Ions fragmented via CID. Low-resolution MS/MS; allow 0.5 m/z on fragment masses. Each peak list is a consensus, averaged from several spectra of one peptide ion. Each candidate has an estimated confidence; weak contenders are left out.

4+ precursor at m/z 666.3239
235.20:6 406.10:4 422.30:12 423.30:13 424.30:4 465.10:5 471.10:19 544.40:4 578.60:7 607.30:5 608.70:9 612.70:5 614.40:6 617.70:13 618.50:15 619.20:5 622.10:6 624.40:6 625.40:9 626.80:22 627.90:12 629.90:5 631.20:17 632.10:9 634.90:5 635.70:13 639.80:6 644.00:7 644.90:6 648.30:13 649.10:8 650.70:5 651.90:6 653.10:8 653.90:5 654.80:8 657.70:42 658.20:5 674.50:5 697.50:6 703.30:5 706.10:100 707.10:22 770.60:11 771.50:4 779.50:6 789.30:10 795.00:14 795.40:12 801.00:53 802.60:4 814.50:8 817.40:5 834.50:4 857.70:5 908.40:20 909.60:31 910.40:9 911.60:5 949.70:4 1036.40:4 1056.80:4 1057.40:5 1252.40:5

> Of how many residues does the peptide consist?
A total of 24 residues.

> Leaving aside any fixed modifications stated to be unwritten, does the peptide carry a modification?
Yes, it is modified: carbamidomethylation on C3 and oxidation on M18.

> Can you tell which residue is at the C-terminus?
The residue is lysine (K).

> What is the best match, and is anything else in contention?
  YVC[Carbamidomethyl]KPDADSSEPASPVLM[Oxidation]PTKPEK | firm, 99%

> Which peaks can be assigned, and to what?
y13²⁺ (706.10), y22³⁺ (801.00), y12²⁺ (657.70), b11²⁺ (626.80), y13³⁺ (471.10), b5-NH3 (631.20), b3 (423.30), b5 (648.30), y14²⁺ (770.60), b5-NH3+i (632.10), a2 (235.20), y16²⁺ (857.70), b11 (1252.40), b7-NH3 (817.40), b7 (834.50), b9 (1036.40), b3+i (424.30), y20²⁺ (1056.80)

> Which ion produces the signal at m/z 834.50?
The ion b7 gives the peak at m/z 834.50; it corresponds to the first 7 residues (YVCKPDA), charge 1+.

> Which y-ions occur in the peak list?
y12, y13, y14, y16, y20 and y22.

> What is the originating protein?
SWR1 complex bromodomain subunit bdf1 (bdf1, Q9Y7N0), residues 498 to 521.